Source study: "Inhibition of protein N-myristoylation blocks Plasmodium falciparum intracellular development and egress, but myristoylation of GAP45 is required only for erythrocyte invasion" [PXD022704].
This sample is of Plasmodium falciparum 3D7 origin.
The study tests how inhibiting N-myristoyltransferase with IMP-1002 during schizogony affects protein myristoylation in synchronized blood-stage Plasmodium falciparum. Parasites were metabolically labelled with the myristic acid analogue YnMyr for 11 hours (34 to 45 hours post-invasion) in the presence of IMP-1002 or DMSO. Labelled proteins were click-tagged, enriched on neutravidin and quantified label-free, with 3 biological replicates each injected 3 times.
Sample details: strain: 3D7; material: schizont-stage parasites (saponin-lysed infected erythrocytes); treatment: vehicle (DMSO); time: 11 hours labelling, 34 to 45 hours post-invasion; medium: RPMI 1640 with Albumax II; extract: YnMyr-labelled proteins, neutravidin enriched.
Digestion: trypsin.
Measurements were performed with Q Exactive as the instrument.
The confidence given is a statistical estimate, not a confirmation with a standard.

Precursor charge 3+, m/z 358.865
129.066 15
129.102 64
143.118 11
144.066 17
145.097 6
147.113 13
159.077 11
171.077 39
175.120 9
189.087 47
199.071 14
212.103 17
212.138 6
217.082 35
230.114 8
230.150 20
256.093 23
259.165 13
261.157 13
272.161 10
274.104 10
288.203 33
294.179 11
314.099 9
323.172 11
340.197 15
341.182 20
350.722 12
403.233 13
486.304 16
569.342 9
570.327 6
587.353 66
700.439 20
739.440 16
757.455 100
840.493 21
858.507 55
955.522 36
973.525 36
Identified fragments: y7 = 757.455; y5 = 587.353; y1-H2O = 129.102; y8 = 858.507; a2 = 189.087; y9 = 973.525; y9-H2O = 955.522; b2 = 217.082; internal DTG-H2O = 256.093; y8-H2O = 840.493; y6 = 700.439; y3-NH3 = 341.182; internal TK = 230.150; internal PN = 212.103; y7-H2O = 739.440; y4 = 486.304; y3-H2O = 340.197; b2-H2O = 199.071; y2 = 261.157; y1 = 147.113; y6^2 = 350.722; internal TG = 159.077; y5^2 = 294.179; internal TGL = 272.161; internal DTG = 274.104; y5-H2O = 569.342; y5-NH3 = 570.327; internal TK-H2O = 212.138
Peptide candidates:
- TDTGLTKPNK 0.99
Chemical formula: C45H79N13O17 | Theoretical neutral mass: 1073.5717 Da | Matched intensity: 80% | Backbone bonds with an ion: 8 of 9 | Source protein: Spermidine synthase (PF3D7_1129000, Q8II73) | Precursor neutral mass: 1073.573 Da | Stretches of unproven order: K7-P8